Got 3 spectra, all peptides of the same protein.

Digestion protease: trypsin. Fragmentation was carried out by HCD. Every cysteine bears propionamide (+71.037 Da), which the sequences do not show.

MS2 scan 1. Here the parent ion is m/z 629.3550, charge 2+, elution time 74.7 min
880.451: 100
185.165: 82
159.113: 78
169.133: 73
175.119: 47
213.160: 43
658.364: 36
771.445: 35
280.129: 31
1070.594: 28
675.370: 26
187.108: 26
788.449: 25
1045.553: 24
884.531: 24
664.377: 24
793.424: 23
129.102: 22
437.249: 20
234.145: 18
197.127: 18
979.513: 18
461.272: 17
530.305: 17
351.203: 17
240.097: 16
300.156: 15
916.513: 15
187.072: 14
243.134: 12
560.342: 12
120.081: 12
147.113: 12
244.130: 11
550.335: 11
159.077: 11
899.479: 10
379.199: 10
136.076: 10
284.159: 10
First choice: VLEQLDVNLSK
Estimated probability: 0.99
Alternative assignments: none found
Explained peaks: 129.102 is y1-H2O; 147.113 is y1; 185.165 is a2; 213.160 is b2; 234.145 is y2; 461.272 is y4; 560.342 is y5; 675.370 is y6; 788.449 is y7; 899.479 is y8-NH3; 916.513 is y8; 1045.553 is y9

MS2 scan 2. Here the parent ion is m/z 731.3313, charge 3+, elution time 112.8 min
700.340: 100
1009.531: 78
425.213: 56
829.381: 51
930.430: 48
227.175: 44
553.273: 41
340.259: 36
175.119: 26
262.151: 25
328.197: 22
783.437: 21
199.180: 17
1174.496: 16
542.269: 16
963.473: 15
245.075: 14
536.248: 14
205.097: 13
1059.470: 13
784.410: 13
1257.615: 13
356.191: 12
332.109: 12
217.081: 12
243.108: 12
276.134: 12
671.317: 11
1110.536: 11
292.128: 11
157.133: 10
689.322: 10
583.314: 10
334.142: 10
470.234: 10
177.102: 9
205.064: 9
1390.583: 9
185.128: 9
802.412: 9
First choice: GAGGLGFELSEDETEFQYSR
Estimated probability: 0.99
Alternative assignments: none found
Explained peaks: 175.119 is y1; 177.102 is internal GF-CO; 205.097 is internal GF; 217.081 is internal SE; 243.108 is b4; 245.075 is internal ED; 262.151 is y2; 276.134 is internal FQ; 292.128 is internal QY; 328.197 is a5; 332.109 is internal SED; 334.142 is internal GFE; 356.191 is b5; 425.213 is y3; 536.248 is y4-NH3; 542.269 is b7-H2O; 553.273 is y4; 671.317 is b8-H2O; 689.322 is b8; 700.340 is y5; 802.412 is b9; 829.381 is y6; 930.430 is y7; 1059.470 is y8; 1174.496 is y9; 1390.583 is y11

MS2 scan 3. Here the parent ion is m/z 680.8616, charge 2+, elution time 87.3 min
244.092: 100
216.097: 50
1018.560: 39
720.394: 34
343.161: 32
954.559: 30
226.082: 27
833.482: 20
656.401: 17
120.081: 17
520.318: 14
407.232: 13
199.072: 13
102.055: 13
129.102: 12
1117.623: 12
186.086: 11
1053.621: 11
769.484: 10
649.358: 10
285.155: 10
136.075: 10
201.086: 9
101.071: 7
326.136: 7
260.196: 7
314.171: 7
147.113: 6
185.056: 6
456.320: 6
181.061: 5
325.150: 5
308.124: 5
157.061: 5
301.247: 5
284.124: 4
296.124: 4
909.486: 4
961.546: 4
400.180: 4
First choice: NEVGQIAELM[+15.9949]LK
Estimated probability: 0.99
Alternative assignments: none found
Explained peaks: 101.071 is immonium Q; 102.055 is immonium E; 129.102 is y1-H2O; 147.113 is y1; 186.086 is internal GQ; 201.086 is internal AE; 216.097 is a2; 226.082 is b2-H2O; 244.092 is b2; 260.196 is y2; 285.155 is internal VGQ; 314.171 is internal IAE; 325.150 is b3-H2O; 326.136 is b3-NH3; 343.161 is b3; 400.180 is b4; 407.232 is y3; 456.320 is y4-CH4SO; 520.318 is y4; 649.358 is y5; 656.401 is y6-CH4SO; 720.394 is y6; 769.484 is y7-CH4SO; 833.482 is y7; 954.559 is y9-CH4SO; 961.546 is y8; 1018.560 is y9; 1117.623 is y10

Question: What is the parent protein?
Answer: Clp protease ATP binding subunit (clpC, A0A891ZQP2, Phaeocystis globosa).

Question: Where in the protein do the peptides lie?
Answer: VLEQLDVNLSK (123-133), GAGGLGFELSEDETEFQYSR (674-693), NEVGQIAELMLK (726-737).

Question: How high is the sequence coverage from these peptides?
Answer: The protein has 830 residues and they cover 43 of them (5%).